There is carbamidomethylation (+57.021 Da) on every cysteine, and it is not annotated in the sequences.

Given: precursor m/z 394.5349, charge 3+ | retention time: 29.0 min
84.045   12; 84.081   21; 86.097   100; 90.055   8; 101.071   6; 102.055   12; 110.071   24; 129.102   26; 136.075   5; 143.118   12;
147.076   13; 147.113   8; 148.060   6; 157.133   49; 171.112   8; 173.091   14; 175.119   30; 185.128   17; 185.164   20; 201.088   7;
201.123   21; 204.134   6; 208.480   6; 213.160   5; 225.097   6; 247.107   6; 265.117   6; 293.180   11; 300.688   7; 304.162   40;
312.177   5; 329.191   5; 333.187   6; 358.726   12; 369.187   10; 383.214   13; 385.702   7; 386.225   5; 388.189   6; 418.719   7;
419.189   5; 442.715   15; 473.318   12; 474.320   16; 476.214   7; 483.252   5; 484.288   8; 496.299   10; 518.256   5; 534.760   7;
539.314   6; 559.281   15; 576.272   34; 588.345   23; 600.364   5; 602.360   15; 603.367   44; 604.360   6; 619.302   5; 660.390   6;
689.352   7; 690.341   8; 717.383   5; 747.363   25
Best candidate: IPSHGATVDER
Match probability: 99%
Modifications: none | Chemical formula: C49H80N16O18 | Theoretical neutral mass: 1180.5836 Da | Explained intensity: 33% | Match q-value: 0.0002 | Source protein: ESX secretion-associated protein EspG (RAM_44895, A0A9R0P6Y1) | Organism: Amycolatopsis mediterranei
Fragment annotation:
ion	m/z
E-H2O immonium	84.05
L/I immonium	86.10
E immonium	102.06
H immonium	110.07
y1	175.12
y2	304.16
y3	419.19
y8²⁺	442.72
y4	518.26
y10²⁺	534.76
y5	619.30
y6	690.34
y7	747.36

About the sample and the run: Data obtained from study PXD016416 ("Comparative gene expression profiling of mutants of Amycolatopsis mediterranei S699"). Sample origin: Amycolatopsis mediterranei S699. Conditions of this sample: material: cells. Proteolytic enzyme: trypsin. The instrument used was Q Exactive.